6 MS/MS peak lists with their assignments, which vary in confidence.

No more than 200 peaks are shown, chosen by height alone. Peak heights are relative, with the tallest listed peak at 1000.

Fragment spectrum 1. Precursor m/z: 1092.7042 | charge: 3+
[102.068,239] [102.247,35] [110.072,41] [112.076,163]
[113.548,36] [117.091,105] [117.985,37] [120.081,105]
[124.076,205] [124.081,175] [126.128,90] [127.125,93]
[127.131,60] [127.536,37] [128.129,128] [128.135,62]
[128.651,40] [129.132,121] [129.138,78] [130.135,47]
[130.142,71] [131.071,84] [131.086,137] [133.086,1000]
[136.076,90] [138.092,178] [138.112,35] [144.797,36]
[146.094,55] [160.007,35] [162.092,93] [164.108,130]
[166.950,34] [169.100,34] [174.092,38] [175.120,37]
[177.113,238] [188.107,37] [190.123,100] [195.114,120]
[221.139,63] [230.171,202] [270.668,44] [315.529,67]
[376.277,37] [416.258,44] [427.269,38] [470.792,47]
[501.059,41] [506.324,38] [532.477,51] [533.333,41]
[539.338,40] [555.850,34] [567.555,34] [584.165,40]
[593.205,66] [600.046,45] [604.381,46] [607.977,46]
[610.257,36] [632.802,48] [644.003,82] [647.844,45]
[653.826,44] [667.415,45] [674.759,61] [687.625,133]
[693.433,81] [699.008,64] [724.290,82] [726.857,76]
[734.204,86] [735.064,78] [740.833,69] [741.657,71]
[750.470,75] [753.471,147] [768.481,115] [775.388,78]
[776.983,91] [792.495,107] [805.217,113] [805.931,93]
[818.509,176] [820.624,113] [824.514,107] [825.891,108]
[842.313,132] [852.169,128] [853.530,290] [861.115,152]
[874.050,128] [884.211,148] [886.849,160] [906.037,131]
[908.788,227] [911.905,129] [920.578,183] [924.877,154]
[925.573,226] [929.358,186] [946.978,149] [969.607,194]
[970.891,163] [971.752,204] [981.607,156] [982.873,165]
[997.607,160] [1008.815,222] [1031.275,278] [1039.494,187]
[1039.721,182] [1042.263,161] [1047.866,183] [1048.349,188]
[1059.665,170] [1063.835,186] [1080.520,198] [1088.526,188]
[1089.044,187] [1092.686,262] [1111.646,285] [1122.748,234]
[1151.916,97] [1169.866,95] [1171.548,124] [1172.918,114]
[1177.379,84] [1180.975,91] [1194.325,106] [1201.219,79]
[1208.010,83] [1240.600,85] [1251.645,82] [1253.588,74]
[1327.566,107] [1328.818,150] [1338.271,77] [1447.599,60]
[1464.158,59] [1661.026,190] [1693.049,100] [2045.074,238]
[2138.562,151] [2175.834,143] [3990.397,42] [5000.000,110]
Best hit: not identified
Observed mass: 3275.091 Da

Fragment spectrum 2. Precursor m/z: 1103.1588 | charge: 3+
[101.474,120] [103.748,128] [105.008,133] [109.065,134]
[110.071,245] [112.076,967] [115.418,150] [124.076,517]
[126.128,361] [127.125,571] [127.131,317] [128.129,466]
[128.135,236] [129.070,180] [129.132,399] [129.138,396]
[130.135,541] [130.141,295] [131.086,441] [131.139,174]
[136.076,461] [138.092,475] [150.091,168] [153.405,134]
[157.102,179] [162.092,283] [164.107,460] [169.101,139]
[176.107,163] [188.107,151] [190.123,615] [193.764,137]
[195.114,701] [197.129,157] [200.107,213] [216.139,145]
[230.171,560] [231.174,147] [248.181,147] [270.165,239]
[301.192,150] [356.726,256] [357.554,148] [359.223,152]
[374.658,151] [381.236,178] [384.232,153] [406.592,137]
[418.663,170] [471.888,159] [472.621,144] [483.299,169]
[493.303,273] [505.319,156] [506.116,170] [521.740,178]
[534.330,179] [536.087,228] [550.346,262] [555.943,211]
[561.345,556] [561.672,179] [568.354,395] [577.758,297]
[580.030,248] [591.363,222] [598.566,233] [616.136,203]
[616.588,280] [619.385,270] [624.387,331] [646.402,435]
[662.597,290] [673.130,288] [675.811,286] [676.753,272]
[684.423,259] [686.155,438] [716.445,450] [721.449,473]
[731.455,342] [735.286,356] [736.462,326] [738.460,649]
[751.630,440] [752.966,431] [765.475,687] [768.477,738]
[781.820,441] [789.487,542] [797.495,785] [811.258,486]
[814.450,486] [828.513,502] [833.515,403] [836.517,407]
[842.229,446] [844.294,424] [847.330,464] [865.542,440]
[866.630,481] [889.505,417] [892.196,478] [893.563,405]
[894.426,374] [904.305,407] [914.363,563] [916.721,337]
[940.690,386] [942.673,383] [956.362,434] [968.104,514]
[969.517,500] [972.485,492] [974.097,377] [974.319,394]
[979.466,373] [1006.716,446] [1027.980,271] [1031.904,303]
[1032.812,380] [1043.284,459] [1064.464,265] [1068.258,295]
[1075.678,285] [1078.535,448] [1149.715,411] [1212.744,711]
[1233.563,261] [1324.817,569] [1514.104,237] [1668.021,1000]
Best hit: none found
Observed mass: 3306.455 Da

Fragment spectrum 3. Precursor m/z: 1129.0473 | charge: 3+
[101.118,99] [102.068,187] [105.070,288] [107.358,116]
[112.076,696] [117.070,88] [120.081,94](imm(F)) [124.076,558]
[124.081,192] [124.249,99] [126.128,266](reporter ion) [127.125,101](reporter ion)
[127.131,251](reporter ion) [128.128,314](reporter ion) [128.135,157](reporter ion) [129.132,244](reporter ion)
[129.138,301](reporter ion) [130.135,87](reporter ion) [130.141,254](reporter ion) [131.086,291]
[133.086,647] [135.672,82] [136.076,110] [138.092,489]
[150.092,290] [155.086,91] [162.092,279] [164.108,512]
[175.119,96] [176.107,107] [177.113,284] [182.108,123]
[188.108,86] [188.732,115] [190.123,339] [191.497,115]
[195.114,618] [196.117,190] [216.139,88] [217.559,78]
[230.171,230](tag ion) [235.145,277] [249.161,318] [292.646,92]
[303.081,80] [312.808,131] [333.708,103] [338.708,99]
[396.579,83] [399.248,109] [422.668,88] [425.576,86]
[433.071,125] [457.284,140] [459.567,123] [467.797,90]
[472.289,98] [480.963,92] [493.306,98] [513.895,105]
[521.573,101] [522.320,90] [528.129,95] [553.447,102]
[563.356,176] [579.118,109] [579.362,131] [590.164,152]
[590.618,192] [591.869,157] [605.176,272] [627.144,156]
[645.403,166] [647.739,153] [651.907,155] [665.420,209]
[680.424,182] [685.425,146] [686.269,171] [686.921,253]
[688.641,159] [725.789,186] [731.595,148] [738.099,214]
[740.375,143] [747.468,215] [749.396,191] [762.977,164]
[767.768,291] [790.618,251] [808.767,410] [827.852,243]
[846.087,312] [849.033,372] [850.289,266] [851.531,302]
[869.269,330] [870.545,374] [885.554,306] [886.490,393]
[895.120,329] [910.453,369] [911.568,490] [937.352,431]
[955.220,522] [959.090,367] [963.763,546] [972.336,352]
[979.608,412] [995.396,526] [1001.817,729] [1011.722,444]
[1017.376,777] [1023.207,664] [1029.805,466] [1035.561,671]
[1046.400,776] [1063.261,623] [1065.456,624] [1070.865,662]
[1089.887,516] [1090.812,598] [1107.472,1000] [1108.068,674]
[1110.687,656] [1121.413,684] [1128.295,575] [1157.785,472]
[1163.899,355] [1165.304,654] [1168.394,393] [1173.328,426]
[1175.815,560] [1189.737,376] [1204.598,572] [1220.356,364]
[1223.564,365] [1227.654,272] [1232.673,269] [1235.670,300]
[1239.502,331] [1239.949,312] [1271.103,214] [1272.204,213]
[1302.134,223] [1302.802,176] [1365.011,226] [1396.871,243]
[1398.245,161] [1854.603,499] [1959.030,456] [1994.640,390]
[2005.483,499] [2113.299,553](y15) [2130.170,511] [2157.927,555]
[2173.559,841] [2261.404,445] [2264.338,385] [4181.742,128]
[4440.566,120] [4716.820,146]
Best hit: [+42.0106]-K[+229.1629]SIILFVLSLLLILEK[+229.1629]QAAVMGQK[+229.1629]
ID confidence: uncertain, 60%
Not ruled out: [+229.1629]-PVLQTPPVK[+229.1629]PNLK[+229.1629]SARSPRPTGK[+229.1629], outside chance, 15%
Observed mass: 3384.120 Da

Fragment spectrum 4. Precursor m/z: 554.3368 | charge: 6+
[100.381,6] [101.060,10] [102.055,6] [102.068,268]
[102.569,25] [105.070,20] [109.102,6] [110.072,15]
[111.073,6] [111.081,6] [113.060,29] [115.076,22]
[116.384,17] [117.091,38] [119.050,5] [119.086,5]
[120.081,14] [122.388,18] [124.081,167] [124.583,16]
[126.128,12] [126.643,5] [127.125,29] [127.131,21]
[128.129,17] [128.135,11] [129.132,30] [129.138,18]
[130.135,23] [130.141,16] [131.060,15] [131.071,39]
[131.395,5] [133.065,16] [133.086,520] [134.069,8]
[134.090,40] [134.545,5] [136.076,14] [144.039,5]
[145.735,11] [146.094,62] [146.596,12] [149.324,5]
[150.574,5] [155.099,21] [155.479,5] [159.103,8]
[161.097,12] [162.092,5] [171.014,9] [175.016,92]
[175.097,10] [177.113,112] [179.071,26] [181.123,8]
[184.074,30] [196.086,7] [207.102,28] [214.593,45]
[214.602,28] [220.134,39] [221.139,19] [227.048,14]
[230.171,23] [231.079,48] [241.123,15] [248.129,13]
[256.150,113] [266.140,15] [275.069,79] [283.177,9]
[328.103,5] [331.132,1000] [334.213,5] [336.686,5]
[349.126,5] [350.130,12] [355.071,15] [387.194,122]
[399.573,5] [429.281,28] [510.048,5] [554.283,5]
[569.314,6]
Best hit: none found
Observed mass: 3319.977 Da

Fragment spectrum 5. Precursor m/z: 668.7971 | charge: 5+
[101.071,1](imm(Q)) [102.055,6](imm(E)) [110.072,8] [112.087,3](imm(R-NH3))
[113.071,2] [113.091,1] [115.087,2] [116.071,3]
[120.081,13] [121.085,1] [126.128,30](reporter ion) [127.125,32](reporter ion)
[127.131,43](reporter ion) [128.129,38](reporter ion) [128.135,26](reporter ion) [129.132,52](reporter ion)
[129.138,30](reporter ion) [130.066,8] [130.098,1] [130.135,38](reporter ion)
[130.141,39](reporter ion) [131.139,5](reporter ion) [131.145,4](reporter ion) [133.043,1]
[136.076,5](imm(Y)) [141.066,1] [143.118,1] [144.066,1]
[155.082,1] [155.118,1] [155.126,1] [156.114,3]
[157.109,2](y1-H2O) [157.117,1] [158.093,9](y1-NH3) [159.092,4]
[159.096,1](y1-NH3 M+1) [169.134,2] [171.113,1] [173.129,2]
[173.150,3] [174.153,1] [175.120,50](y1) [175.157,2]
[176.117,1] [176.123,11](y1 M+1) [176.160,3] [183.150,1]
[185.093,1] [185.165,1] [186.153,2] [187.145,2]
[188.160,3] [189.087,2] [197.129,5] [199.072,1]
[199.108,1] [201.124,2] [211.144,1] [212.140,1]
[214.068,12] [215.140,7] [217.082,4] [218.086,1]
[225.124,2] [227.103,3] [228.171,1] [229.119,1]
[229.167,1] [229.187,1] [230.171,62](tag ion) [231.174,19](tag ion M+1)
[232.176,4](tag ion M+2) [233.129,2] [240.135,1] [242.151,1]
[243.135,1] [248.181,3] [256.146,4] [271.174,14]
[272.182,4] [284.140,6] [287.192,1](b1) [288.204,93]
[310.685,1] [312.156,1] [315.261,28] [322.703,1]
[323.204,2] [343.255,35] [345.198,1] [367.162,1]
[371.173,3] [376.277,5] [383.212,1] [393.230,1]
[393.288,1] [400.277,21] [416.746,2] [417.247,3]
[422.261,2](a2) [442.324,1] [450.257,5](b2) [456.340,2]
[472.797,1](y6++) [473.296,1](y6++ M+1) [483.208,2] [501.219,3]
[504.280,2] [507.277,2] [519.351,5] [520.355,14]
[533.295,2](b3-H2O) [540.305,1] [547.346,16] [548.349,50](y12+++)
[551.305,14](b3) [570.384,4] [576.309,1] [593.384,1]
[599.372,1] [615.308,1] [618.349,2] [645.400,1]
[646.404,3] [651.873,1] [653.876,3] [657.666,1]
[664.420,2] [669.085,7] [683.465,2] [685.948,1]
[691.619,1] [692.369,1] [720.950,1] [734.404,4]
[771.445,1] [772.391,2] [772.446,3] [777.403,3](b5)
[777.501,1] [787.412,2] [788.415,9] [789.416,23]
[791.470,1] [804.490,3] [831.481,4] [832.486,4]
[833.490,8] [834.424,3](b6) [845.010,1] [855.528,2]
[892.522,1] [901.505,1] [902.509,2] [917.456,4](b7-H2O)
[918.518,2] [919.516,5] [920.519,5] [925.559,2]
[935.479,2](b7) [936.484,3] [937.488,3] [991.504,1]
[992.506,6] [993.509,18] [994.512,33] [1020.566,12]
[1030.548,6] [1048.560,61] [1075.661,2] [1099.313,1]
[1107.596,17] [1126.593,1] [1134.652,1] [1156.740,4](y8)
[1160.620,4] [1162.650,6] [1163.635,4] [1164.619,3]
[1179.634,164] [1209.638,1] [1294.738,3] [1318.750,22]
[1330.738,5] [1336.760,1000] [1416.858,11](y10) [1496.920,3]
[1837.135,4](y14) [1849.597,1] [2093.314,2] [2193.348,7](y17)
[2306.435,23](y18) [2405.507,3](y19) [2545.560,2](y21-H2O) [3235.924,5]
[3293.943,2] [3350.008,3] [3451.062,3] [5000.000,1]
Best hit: [+229.1629]-GYTPEGTVLTVRPPLLPYIVNIK[+229.1629]GQR
ID confidence: uncertain, 60%
Observed mass: 3338.949 Da

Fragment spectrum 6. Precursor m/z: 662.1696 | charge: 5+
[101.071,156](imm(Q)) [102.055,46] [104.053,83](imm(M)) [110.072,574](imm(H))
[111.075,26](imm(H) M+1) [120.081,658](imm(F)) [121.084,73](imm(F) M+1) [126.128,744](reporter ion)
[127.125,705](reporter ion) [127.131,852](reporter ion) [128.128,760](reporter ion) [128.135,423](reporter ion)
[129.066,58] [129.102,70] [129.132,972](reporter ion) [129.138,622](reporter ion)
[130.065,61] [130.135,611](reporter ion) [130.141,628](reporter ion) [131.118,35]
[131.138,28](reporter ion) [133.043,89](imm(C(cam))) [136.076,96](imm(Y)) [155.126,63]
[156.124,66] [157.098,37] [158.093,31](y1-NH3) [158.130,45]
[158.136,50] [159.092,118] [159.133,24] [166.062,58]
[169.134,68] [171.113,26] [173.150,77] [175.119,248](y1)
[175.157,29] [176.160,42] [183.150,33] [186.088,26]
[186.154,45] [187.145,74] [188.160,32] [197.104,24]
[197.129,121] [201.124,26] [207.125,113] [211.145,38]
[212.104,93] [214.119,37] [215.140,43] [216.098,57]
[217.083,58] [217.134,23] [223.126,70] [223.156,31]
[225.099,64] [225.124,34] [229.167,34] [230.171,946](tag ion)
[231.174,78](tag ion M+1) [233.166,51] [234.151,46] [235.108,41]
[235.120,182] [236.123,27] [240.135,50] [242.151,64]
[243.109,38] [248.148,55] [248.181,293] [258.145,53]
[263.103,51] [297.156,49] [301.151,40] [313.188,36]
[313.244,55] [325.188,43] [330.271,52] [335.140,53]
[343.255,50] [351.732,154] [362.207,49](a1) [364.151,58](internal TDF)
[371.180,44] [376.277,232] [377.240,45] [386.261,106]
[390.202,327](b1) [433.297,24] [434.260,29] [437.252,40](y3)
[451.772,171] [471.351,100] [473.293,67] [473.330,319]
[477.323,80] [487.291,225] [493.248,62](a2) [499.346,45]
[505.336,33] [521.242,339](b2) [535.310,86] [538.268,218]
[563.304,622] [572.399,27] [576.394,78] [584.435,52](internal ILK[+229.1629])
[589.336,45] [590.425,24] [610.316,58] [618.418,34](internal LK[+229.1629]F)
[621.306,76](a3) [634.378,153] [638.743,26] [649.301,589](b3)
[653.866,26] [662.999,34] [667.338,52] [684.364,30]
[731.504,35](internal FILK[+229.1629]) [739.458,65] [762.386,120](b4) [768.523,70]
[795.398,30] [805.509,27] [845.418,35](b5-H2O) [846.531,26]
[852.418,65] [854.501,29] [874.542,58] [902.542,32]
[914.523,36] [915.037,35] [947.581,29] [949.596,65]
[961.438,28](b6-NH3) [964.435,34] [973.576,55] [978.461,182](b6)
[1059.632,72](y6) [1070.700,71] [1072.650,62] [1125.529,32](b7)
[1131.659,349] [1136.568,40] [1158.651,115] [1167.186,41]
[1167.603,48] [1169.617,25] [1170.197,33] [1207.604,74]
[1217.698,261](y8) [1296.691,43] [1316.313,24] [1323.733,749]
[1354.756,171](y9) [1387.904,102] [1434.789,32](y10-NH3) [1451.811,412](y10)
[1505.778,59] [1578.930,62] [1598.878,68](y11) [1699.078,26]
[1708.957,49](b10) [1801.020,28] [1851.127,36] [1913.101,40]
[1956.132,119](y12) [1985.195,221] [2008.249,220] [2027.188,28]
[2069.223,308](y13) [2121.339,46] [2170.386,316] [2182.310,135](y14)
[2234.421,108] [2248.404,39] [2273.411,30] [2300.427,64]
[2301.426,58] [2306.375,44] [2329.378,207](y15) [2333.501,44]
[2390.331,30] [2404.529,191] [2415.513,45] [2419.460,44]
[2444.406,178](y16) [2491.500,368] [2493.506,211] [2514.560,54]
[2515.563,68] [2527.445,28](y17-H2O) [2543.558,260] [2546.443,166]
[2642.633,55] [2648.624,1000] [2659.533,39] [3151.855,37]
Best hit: [+229.1629]-C[+57.0215]MQLTDFILK[+229.1629]FPHSAHQK[+229.1629]YVR
ID confidence: secure, 99%
Share of listed intensity explained: 51%
Observed mass: 3305.812 Da
Residues the ladder does not order: S14-A15, H16-K18, Y19-V20

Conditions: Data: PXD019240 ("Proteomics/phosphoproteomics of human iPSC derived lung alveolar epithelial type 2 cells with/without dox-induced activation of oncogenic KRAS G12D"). Species of origin: Homo sapiens. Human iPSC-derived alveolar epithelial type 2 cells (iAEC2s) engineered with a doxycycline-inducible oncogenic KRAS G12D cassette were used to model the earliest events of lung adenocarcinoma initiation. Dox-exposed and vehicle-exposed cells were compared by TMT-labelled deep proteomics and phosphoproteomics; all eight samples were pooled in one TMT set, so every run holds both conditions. The enzyme used for digestion was trypsin. These spectra were measured on Q Exactive HF-X. Peaks come from MaxQuant's processed lists, in which most multiply charged fragments are given as 1+.